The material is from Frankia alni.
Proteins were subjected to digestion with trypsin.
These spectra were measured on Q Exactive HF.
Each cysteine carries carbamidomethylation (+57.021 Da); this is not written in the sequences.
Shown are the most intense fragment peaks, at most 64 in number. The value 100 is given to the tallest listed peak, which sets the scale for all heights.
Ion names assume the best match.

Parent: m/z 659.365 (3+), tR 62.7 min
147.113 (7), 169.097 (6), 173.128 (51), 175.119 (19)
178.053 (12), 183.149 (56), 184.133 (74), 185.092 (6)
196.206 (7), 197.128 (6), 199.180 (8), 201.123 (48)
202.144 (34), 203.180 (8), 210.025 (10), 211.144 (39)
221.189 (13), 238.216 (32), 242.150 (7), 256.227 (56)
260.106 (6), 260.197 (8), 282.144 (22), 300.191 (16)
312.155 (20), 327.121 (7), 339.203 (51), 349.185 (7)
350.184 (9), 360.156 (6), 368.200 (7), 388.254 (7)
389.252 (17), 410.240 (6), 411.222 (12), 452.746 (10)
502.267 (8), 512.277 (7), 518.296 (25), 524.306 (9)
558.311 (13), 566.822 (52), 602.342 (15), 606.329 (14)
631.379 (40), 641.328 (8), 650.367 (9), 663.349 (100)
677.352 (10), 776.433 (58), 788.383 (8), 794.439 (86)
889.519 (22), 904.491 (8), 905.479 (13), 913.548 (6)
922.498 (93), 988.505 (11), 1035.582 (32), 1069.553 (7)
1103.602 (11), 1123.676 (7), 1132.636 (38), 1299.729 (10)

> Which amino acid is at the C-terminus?
K (lysine).

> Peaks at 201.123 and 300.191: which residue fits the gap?
The spacing of 99.068 matches valine (V), whose residue mass is 99.068.

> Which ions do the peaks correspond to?
147.11 [y1+ +K], 260.20 [y2+ +L], 388.25 [y3+ +Q], 606.33 [y5+ +SM], 663.35 [y6+ +G], 776.43 [y7+ +I], 889.52 [y8+ +L], 1103.60 [y10+ +DV], 1299.73 [y12+ +PV], 650.37 [y12++], 201.12 [b2+ +SL], 300.19 [b3+ +V], 677.35 [b6+ +FTE], 988.51 [b9+ +PVD], 502.27 [y4-NH3+], 1069.55 [b10-H2O+], 173.13 [a2+], 312.16 [internal-PVD], 411.22 [internal-PVDV], 524.31 [internal-PVDVL]

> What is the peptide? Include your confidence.
#1 SLVFTEPVDVLIGSMQLK (99%)

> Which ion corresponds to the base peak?
m/z 663.349 is y6+: the last 6 residues (GSMQLK), charge 1+.

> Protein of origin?
Nitrogenase molybdenum-iron protein beta chain (nifK, Q0RAV6), residues 441 to 458.